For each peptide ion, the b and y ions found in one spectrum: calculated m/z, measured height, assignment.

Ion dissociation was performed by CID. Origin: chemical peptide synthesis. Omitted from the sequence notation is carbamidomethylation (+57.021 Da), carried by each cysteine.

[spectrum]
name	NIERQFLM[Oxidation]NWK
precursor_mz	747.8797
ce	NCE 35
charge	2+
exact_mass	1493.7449
333.192:0.16 "y2"
357.177:0.04 "b3"
447.235:0.18 "y3"
451.248:0.04 "b7++"
513.278:0.16 "b4"
524.766:0.05 "b8++"
569.795:0.26 "y8++"
581.787:0.09 "b9++"
594.270:0.19 "y4"
634.316:0.25 "y9++"
641.337:0.16 "b5"
674.827:0.26 "b10++"
690.858:0.16 "y10++"
707.354:1.00 "y5"
788.405:0.28 "b6"
854.423:0.11 "y6"
901.489:0.68 "b7"
982.482:0.07 "y7"
1048.524:0.37 "b8"
1138.583:0.04 "y8"
1162.567:0.35 "b9"
1267.625:0.07 "y9"
1348.647:0.30 "b10"

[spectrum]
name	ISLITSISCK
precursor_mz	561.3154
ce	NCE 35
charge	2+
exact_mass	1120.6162
201.123:0.07 "b2"
297.649:0.03 "y5++"
307.143:0.05 "y2"
314.207:0.15 "b3"
394.175:0.24 "y3"
427.292:0.20 "b4"
461.257:0.11 "y8++"
504.773:0.02 "y9++"
507.260:0.11 "y4"
528.339:0.06 "b5"
594.292:0.32 "y5"
615.371:0.03 "b6"
695.339:1.00 "y6"
728.455:0.05 "b7"
808.423:0.39 "y7"
921.507:0.36 "y8"
975.518:0.01 "b9"
1008.539:0.11 "y9"

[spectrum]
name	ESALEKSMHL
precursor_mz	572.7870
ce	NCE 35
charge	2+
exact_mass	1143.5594
217.082:0.02 "b2"
269.161:0.27 "y2"
288.119:0.40 "b3"
372.689:0.06 "y6++"
400.201:0.94 "y3"
401.203:0.49 "b4"
429.231:0.18 "y7++"
438.710:0.03 "b8++"
464.750:0.18 "y8++"
487.233:0.27 "y4"
507.240:1.00 "b9++"
508.266:0.46 "y9++"
530.246:0.21 "b5"
615.328:0.34 "y5"
658.341:0.04 "b6"
744.371:0.45 "y6"
745.373:0.20 "b7"
857.455:0.28 "y7"
876.413:0.32 "b8"
928.492:0.04 "y8"
1013.472:0.05 "b9"
1015.524:0.03 "y9"